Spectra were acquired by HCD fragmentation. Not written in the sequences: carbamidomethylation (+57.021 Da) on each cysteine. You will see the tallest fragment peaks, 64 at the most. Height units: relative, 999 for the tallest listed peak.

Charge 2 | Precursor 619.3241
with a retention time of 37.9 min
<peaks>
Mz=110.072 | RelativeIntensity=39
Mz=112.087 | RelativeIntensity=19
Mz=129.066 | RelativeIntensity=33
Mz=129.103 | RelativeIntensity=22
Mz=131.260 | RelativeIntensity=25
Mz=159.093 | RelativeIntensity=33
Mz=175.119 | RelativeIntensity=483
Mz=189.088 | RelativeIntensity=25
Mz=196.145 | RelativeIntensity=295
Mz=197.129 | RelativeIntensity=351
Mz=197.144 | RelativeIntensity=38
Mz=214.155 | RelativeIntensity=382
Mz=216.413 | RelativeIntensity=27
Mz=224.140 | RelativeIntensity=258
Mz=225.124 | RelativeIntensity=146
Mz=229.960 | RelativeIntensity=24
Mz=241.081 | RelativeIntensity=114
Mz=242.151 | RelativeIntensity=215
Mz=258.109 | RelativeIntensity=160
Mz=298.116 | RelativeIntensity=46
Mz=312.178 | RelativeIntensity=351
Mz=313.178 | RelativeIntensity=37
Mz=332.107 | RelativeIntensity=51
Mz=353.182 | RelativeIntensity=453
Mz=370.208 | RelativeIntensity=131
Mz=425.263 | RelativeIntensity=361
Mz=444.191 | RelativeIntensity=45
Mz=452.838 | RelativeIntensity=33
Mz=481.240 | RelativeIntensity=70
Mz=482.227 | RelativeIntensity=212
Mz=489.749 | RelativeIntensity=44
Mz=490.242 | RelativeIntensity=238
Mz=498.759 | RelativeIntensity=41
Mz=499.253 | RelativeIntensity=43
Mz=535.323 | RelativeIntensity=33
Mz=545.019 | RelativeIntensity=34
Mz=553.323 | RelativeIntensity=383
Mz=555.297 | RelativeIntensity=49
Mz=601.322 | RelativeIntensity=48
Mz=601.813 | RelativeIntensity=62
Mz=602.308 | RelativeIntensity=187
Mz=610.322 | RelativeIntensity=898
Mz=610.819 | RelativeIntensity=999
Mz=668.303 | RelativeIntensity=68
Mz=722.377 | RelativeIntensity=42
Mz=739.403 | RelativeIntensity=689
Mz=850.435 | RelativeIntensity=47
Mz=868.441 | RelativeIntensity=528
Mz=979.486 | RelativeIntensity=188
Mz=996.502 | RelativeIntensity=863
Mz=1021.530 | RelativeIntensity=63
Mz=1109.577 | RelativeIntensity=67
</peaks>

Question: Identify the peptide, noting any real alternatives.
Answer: QLQEWQLHR
Match probability: 0.99
Other contenders: none found

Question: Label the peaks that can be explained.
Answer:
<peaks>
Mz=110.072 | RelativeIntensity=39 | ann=imm. H
Mz=112.087 | RelativeIntensity=19 | ann=imm. R-NH3
Mz=129.066 | RelativeIntensity=33 | ann=?
Mz=129.103 | RelativeIntensity=22 | ann=?
Mz=131.260 | RelativeIntensity=25 | ann=?
Mz=159.093 | RelativeIntensity=33 | ann=imm. W
Mz=175.119 | RelativeIntensity=483 | ann=y1
Mz=189.088 | RelativeIntensity=25 | ann=?
Mz=196.145 | RelativeIntensity=295 | ann=?
Mz=197.129 | RelativeIntensity=351 | ann=?
Mz=197.144 | RelativeIntensity=38 | ann=?
Mz=214.155 | RelativeIntensity=382 | ann=a2
Mz=216.413 | RelativeIntensity=27 | ann=?
Mz=224.140 | RelativeIntensity=258 | ann=b2-H2O
Mz=225.124 | RelativeIntensity=146 | ann=b2-NH3
Mz=229.960 | RelativeIntensity=24 | ann=?
Mz=241.081 | RelativeIntensity=114 | ann=?
Mz=242.151 | RelativeIntensity=215 | ann=b2
Mz=258.109 | RelativeIntensity=160 | ann=internal QE
Mz=298.116 | RelativeIntensity=46 | ann=?
Mz=312.178 | RelativeIntensity=351 | ann=y2
Mz=313.178 | RelativeIntensity=37 | ann=?
Mz=332.107 | RelativeIntensity=51 | ann=?
Mz=353.182 | RelativeIntensity=453 | ann=b3-NH3
Mz=370.208 | RelativeIntensity=131 | ann=b3
Mz=425.263 | RelativeIntensity=361 | ann=y3
Mz=444.191 | RelativeIntensity=45 | ann=internal QEW
Mz=452.838 | RelativeIntensity=33 | ann=?
Mz=481.240 | RelativeIntensity=70 | ann=b4-H2O
Mz=482.227 | RelativeIntensity=212 | ann=b4-NH3
Mz=489.749 | RelativeIntensity=44 | ann=y7-H2O++
Mz=490.242 | RelativeIntensity=238 | ann=y7-NH3++
Mz=498.759 | RelativeIntensity=41 | ann=y7++
Mz=499.253 | RelativeIntensity=43 | ann=b4
Mz=535.323 | RelativeIntensity=33 | ann=?
Mz=545.019 | RelativeIntensity=34 | ann=?
Mz=553.323 | RelativeIntensity=383 | ann=y4
Mz=555.297 | RelativeIntensity=49 | ann=y8++
Mz=601.322 | RelativeIntensity=48 | ann=?
Mz=601.813 | RelativeIntensity=62 | ann=?
Mz=602.308 | RelativeIntensity=187 | ann=?
Mz=610.322 | RelativeIntensity=898 | ann=prec-H2O++
Mz=610.819 | RelativeIntensity=999 | ann=prec-NH3++
Mz=668.303 | RelativeIntensity=68 | ann=b5-NH3
Mz=722.377 | RelativeIntensity=42 | ann=y5-NH3
Mz=739.403 | RelativeIntensity=689 | ann=y5
Mz=850.435 | RelativeIntensity=47 | ann=y6-H2O
Mz=868.441 | RelativeIntensity=528 | ann=y6
Mz=979.486 | RelativeIntensity=188 | ann=y7-NH3
Mz=996.502 | RelativeIntensity=863 | ann=y7
Mz=1021.530 | RelativeIntensity=63 | ann=?
Mz=1109.577 | RelativeIntensity=67 | ann=y8
</peaks>

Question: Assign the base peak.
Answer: m/z 610.819 is due to prec-NH3++, that is, the whole peptide after loss of ammonia.

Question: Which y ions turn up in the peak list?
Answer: y1, y2, y3, y4, y5, y6, y7 and y8.